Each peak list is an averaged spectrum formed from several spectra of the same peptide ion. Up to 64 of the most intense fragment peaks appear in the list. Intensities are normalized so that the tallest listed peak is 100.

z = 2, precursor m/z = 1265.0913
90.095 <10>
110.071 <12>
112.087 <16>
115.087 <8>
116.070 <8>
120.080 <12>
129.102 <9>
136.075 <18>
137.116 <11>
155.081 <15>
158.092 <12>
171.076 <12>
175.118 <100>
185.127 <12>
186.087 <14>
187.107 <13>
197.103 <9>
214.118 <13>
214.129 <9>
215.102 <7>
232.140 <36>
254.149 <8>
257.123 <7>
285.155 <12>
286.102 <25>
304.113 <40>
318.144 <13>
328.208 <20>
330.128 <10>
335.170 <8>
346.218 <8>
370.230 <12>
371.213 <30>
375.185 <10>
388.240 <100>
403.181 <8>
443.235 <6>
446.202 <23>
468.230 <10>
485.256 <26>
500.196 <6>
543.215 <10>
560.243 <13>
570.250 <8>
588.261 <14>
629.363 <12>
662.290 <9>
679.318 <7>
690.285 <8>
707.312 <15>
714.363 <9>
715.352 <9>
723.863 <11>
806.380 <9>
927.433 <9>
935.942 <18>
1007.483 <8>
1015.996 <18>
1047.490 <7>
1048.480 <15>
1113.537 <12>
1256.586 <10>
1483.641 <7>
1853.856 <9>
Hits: {"TSDVNAAPGYQNFVGFETGAN(deam)GRR": "85%", "none of these": "15%"}
Mods: deamidation on N21
Theoretical neutral mass: 2528.1680 Da
Cleavages seen: 6 of 23
From protein: Colicin I receptor (cirA, P17315)
Position in protein: 491-514
Fragment assignments:
90.095 <10> = unassigned
110.071 <12> = unassigned
112.087 <16> = imm. R-NH3
115.087 <8> = unassigned
116.070 <8> = unassigned
120.080 <12> = imm. F
129.102 <9> = unassigned
136.075 <18> = imm. Y
137.116 <11> = unassigned
155.081 <15> = int PG
158.092 <12> = y1-NH3
171.076 <12> = b2-H2O
175.118 <100> = y1
185.127 <12> = unassigned
186.087 <14> = int NA
187.107 <13> = int DV-CO
197.103 <9> = unassigned
214.118 <13> = int VN
214.129 <9> = int GR
215.102 <7> = int DV
232.140 <36> = unassigned
254.149 <8> = unassigned
257.123 <7> = int NAA
285.155 <12> = int VNA
286.102 <25> = b3-H2O
304.113 <40> = b3
318.144 <13> = int PGY
328.208 <20> = unassigned
330.128 <10> = unassigned
335.170 <8> = unassigned
346.218 <8> = unassigned
370.230 <12> = y3-H2O
371.213 <30> = y3-NH3
375.185 <10> = a4
388.240 <100> = y3
403.181 <8> = b4
443.235 <6> = unassigned
446.202 <23> = int PGYQ
468.230 <10> = unassigned
485.256 <26> = y4-H2O
500.196 <6> = b5-NH3
543.215 <10> = unassigned
560.243 <13> = int PGYQN
570.250 <8> = b6-H2O
588.261 <14> = b6
629.363 <12> = unassigned
662.290 <9> = unassigned
679.318 <7> = unassigned
690.285 <8> = unassigned
707.312 <15> = int PGYQNF
714.363 <9> = y7-H2O
715.352 <9> = y7-NH3
723.863 <11> = unassigned
806.380 <9> = unassigned
927.433 <9> = y17-NH3 2+
935.942 <18> = y17 2+
1007.483 <8> = unassigned
1015.996 <18> = unassigned
1047.490 <7> = y10-H2O
1048.480 <15> = y10-NH3
1113.537 <12> = y21 2+
1256.586 <10> = unassigned
1483.641 <7> = unassigned
1853.856 <9> = y17-NH3

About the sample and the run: Derived from Escherichia coli. The peptide ions were fragmented by HCD.